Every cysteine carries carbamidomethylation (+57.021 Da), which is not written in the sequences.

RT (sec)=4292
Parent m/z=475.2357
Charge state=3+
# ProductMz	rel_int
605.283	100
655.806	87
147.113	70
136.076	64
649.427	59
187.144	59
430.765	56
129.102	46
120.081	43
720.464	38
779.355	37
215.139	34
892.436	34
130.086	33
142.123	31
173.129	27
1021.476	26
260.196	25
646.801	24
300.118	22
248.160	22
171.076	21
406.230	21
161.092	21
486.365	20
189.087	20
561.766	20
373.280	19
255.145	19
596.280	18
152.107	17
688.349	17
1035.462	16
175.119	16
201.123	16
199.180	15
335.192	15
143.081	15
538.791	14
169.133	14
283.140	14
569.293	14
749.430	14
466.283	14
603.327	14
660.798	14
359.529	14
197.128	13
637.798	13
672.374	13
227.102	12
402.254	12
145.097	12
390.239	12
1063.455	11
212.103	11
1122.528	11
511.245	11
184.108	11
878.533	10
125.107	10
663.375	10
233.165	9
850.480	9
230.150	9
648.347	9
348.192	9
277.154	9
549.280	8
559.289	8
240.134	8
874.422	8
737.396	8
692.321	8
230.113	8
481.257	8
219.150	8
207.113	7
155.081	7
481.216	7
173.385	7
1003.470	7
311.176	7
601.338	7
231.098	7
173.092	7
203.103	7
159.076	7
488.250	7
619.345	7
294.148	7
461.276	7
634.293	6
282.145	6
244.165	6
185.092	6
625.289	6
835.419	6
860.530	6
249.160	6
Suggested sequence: not identified
Measured neutral mass: 1422.685 Da

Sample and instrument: The proteins were cleaved with trypsin. Fragment spectra were generated by HCD and measured on Orbitrap Fusion.